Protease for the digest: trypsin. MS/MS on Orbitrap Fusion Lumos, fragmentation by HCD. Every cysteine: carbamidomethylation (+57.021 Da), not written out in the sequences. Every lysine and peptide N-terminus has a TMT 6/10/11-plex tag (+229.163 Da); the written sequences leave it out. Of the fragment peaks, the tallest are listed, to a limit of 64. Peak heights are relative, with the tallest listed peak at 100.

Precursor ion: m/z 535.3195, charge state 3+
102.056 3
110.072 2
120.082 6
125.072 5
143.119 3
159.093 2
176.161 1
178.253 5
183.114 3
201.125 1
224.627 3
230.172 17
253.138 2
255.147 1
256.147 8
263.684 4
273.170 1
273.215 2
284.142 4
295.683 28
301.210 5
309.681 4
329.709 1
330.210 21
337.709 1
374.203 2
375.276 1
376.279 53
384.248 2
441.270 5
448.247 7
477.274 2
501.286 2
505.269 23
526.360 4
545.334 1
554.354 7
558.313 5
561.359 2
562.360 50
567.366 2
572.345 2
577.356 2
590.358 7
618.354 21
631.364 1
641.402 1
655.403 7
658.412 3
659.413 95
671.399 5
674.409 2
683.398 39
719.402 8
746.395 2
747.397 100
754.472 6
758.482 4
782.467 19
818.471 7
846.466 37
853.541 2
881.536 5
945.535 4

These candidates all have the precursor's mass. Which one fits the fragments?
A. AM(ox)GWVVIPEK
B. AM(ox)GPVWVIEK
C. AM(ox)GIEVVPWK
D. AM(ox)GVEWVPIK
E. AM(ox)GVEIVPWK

Chosen: C (AM(ox)GIEVVPWK).

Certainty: 99%
Interpreted peaks:
102.06,immonium E
159.09,immonium W
230.17,tag ion
256.15,PW-CO internal
273.17,y2-NH3²⁺
273.22,a1
284.14,PW internal
301.21,b1
330.21,y3²⁺
376.28,y1
384.25,b2-CH4SO
441.27,b3-CH4SO
448.25,b2
477.27,a3
505.27,b3
545.33,y2-NH3
554.35,b4-CH4SO
562.36,y2
590.36,a4
618.35,b4
641.40,y3-H2O
659.41,y3
683.40,b5-CH4SO
719.40,a5
747.40,b5
758.48,y4
782.47,b6-CH4SO
818.47,a6
846.47,b6
881.54,b7-CH4SO
945.54,b7